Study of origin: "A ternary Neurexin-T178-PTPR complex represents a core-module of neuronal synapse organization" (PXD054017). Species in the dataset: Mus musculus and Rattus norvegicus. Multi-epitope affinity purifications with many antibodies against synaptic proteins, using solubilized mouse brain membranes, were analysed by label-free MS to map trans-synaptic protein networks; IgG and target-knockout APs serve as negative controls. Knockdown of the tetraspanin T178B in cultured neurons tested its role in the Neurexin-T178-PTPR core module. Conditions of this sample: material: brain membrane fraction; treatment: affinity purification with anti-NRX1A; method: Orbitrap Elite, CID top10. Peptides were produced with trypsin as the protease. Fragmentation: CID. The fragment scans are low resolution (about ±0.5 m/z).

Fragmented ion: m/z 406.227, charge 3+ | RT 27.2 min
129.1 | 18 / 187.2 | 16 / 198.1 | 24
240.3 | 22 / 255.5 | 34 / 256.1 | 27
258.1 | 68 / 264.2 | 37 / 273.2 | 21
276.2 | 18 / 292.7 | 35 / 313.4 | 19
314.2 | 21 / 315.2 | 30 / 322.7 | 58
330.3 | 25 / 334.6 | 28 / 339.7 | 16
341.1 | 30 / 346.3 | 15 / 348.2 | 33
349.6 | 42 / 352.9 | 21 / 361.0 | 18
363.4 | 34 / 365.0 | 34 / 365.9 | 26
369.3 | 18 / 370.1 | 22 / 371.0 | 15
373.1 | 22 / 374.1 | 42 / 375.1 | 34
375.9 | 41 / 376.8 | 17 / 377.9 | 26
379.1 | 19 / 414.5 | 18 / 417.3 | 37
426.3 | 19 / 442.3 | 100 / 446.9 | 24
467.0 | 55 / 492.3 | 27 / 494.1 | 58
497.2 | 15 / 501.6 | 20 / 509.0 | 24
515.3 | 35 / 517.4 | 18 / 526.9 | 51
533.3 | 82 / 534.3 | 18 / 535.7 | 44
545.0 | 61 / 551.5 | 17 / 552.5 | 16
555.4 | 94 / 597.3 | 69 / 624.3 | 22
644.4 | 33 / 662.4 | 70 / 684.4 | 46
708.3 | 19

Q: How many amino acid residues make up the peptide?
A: Residues: 9.

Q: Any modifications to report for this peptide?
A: No reportable modification.

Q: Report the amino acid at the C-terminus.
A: Residue: lysine (K).

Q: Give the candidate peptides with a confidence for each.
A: RVWLEEKEK
Confidence in the match: 99%
Alternatives: n/a

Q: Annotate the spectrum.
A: y2+ (276.2), y4+ (533.3), y5+ (662.4), b2+ (256.1), b3+ (442.3), b4+ (555.4), b5+ (684.4), b8++ (535.7), y4+ M+1 (534.3)

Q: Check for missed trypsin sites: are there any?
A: The chain stayed uncut after R1 and K7, which makes 2.